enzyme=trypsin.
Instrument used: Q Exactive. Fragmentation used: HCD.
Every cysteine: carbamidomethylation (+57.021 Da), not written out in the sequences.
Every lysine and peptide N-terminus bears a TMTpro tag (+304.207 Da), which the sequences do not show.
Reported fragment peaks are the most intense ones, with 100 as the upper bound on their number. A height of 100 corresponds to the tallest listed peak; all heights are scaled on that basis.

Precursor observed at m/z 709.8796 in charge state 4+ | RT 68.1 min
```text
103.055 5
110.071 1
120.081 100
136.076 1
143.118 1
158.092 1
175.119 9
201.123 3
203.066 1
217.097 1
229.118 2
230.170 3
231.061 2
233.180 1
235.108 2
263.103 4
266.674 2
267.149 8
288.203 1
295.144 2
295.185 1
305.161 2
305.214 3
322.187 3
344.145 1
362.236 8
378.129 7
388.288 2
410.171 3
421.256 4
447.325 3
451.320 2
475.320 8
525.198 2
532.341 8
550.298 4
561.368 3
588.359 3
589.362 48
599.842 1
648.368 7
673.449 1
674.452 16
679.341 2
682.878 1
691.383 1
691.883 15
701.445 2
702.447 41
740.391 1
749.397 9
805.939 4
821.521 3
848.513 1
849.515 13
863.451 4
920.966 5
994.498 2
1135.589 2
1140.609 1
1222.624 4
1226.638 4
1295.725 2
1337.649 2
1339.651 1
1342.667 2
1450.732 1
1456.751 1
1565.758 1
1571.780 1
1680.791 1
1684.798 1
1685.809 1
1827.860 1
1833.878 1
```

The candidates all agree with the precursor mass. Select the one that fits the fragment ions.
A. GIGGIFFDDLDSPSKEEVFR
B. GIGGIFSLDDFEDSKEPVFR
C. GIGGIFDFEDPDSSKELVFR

The answer is A. b and y ions matched to peaks: 21 for A, 10 for B and 11 for C.

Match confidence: secure
Fragment annotation: 120.081 immonium F, 589.362 b4, 702.447 b5, 674.452 a5, 691.883 y9²⁺, 849.515 b6, 749.397 y10²⁺, 175.119 y1, 532.341 b3, 475.320 b2, 267.149 int FF-CO, 362.236 b1, 648.368 y8²⁺, 378.129 int FDD, 920.966 y13²⁺, 805.939 y11²⁺, 421.256 y3, 550.298 y4, 1226.638 b9, 863.451 y12²⁺, 263.103 int FD, 821.521 a6, 447.325 a2, 201.123 int DL-CO, 410.171 int FFD, 322.187 y2, 561.368 a4, 305.214 intact tag, 295.144 int FF, 994.498 y14²⁺, 235.108 int FD-CO, 525.198 int FFDD, 229.118 int DL, 305.161 y2-NH3, 1295.725 y8, 679.341 y5, 1135.589 b16-NH3²⁺, 231.061 int DD, 344.145 int DDL, 599.842 y7²⁺, 203.066 int DS, 740.391 y10-H2O²⁺, 158.092 y1-NH3, 682.878 y9-H2O²⁺